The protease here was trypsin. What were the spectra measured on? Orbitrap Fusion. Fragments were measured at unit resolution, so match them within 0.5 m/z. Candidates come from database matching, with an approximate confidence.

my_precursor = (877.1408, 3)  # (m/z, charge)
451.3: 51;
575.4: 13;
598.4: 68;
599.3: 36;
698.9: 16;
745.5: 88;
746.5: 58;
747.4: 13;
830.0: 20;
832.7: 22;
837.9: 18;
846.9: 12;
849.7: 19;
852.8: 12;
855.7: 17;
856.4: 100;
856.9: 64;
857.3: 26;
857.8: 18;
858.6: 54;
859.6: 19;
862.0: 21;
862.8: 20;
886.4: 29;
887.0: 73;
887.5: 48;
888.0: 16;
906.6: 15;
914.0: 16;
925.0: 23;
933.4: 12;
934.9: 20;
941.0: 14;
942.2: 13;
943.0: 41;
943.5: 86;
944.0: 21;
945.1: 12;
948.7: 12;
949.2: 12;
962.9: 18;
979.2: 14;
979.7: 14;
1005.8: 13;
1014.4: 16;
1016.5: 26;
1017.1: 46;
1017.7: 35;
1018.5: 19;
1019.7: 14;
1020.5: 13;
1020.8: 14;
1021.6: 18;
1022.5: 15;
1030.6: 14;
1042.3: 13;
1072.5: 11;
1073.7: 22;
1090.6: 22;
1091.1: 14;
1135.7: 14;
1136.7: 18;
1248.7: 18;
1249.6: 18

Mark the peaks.
451.3: y1
598.4: y2
745.5: y3
858.6: y4
1021.6: y5
1135.7: y6
856.4: y11^2
948.7: y13^2
575.4: b8^2
1248.7: b9
886.4: b13^2
943.0: b14^2
1016.5: b15^2
859.6: y4 isotope

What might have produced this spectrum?
(tmtpro)-NLDSNAVMVM(ox)VNYIFFK(tmtpro)
Match confidence: 90%
Other contenders: (tmtpro)-NLDSNAVM(ox)VMVNYIFFK(tmtpro) (prob. 10%)
Positional isomers that this scan does not fully resolve.

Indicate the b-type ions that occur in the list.
b8, b9, b13, b14 and b15.

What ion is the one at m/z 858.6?
The peak at m/z 858.6 comes from y4, that is, the last 4 residues (IFFK), charge 1+.

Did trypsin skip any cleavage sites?
Zero.

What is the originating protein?
Serpin family A member 5 (SERPINA5, A0A5F8AF89), residues 293 to 309; number of other genes with the same peptide: 2.